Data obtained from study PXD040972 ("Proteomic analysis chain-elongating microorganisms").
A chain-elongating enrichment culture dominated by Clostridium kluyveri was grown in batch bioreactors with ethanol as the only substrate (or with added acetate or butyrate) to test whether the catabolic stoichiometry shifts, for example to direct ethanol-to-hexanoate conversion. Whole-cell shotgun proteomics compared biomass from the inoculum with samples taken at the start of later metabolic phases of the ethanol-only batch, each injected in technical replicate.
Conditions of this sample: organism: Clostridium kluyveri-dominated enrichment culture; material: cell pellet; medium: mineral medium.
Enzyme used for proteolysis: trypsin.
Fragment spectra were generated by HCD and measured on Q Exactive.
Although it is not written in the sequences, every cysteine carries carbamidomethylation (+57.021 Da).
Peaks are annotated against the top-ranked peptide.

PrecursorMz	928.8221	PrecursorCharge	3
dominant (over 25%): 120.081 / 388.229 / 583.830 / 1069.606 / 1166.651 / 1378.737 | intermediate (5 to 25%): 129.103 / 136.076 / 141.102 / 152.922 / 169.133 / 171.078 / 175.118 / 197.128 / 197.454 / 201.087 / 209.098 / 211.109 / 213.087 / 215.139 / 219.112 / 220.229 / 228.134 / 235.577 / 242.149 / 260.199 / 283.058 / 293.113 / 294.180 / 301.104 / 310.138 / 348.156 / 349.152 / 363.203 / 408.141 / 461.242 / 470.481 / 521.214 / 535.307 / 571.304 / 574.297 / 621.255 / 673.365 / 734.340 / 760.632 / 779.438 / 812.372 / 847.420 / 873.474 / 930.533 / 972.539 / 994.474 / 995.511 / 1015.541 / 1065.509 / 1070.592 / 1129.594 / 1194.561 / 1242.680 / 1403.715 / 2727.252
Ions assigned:
175.12: y1
388.23: y4
574.30: y6
673.37: y7
873.47: y9
972.54: y10
1069.61: y11
535.31: y11(2+)
1166.65: y12
583.83: y12(2+)
1378.74: y14
228.13: b2
734.34: b6
847.42: b7
994.47: b8
1065.51: b9
1194.56: b10
211.11: b2-NH3
169.13: internal VP-CO
197.13: internal VP
201.09: internal AE
213.09: internal PD
219.11: internal FA
293.11: internal YE
294.18: internal PPV
310.14: internal PDP
348.16: internal FAE
408.14: internal DYE
461.24: internal EIFA
120.08: imm(F)
136.08: imm(Y)
Rank 1: INVDYEIFAEIVPDPPVSIVADGVGR
Match probability: 99%
Mass error: +2.3 ppm
Intensity explained: 74%
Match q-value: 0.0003
Precursor neutral mass: 2783.444 Da